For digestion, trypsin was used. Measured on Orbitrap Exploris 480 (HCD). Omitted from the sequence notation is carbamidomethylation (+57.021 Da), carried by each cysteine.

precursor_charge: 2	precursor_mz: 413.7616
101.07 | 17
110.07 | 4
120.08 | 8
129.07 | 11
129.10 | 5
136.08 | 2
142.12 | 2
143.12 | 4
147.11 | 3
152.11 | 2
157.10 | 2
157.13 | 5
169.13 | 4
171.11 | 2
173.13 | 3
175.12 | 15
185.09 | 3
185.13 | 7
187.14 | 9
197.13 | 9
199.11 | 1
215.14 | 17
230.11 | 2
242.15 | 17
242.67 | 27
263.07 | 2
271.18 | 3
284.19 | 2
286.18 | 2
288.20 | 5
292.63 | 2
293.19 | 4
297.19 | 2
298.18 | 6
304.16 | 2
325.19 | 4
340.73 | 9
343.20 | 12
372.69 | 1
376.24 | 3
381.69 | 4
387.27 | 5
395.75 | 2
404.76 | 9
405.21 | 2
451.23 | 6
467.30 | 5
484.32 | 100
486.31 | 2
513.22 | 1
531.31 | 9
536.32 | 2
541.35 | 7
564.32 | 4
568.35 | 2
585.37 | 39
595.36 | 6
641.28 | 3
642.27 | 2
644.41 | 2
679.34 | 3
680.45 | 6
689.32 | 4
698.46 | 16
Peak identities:
101.07 a2
129.07 b2
157.13 AL-CO internal
169.13 PV-CO internal
171.11 TP-CO internal
175.12 y1
185.13 AL internal
187.14 LT-CO internal
197.13 PV internal
199.11 TP internal
215.14 LT internal
242.15 b3
242.67 y4^2+
271.18 y2-NH3
288.20 y2
293.19 y5^2+
298.18 TPV internal
325.19 b4-H2O
340.73 y6-H2O^2+
343.20 b4
376.24 y7-H2O^2+
387.27 y3
404.76 parent-H2O^2+
467.30 y4-NH3
484.32 y4
568.35 y5-NH3
585.37 y5
680.45 y6-H2O
698.46 y6
Sequence: GALTPVLR
How sure: 99%
Modifications: none
Chemical formula: C37H67N11O10
Error: +1.7 ppm
Intensity explained: 77%
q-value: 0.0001
Neutral mass: 825.509 Da
Residues the ladder does not order: G1-A2